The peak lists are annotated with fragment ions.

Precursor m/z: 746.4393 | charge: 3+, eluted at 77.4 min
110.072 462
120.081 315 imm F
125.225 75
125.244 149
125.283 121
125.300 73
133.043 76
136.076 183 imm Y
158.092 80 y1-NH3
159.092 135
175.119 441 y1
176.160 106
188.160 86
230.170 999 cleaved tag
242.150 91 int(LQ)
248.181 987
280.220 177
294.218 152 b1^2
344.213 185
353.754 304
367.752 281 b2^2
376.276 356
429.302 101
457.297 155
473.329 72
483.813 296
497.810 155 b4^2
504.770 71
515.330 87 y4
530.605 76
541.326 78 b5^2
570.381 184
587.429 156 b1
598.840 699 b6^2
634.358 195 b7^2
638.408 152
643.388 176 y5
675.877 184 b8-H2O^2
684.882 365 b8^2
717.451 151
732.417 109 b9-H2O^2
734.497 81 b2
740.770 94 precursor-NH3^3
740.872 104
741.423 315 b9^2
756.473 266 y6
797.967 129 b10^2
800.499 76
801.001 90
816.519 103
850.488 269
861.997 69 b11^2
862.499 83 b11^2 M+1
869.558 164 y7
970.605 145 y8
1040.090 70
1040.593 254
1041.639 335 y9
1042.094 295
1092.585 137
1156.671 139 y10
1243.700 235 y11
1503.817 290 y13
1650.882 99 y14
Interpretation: (tmt)-K(tmt)FPYSDATLLQQLVR
Conf.: 99%
Also possible: none found
Calculated monoisotopic mass: 2236.2985 Da; Precursor mass error: -1.1 ppm; Bond coverage: 11 of 14; Organism: Gadus morhua; Neutral mass: 2236.296 Da

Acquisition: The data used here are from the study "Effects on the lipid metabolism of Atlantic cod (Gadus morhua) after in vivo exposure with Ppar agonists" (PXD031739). The sample was prepared from Gadus morhua. Sample details: material: liver. Digestion: trypsin. Spectra were acquired by HCD fragmentation; the instrument was Q Exactive.